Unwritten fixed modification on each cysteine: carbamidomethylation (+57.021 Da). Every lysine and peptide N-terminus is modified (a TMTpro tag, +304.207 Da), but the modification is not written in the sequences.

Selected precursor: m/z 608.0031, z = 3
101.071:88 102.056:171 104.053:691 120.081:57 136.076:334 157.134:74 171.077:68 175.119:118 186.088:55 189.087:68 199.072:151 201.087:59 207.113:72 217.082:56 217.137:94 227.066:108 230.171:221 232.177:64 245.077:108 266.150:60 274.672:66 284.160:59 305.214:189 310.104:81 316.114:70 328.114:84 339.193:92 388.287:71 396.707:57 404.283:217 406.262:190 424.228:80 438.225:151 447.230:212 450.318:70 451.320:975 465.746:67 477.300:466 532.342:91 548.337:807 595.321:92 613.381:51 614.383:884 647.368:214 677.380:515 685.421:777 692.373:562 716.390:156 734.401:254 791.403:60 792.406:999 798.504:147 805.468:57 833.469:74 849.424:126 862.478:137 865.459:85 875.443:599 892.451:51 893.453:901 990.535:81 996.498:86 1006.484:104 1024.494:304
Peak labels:
m/z 451.320: y1
m/z 614.383: y2
m/z 685.421: y3
m/z 798.504: y4
m/z 406.262: b1
m/z 477.300: b2
m/z 548.337: b3
m/z 677.380: b4
m/z 792.406: b5
m/z 893.453: b6
m/z 1024.494: b7
m/z 875.443: b6-H2O
m/z 1006.484: b7-H2O
m/z 865.459: a6
m/z 996.498: a7
m/z 189.087: internal DT-CO
m/z 199.072: internal DT-H2O
m/z 201.087: internal AE
m/z 217.082: internal DT
m/z 227.066: internal ED-H2O
m/z 245.077: internal ED
m/z 316.114: internal AED
m/z 102.056: E immonium
m/z 104.053: M immonium
m/z 136.076: Y immonium
m/z 305.214: cleaved tag
Interpretation: TAAEDTMLAYK
Reliability: 0.50
Other contenders: TAAEDTMIAYK (0.50)
Mass alone cannot separate the I and L versions.
Measured neutral mass: 1820.987 Da

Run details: The analysed material came from Arabidopsis thaliana. Recorded for this sample: material: seedlings; medium: MS solid medium. Peptides were produced with trypsin as the protease. How were the spectra acquired? On Q Exactive HF, using HCD.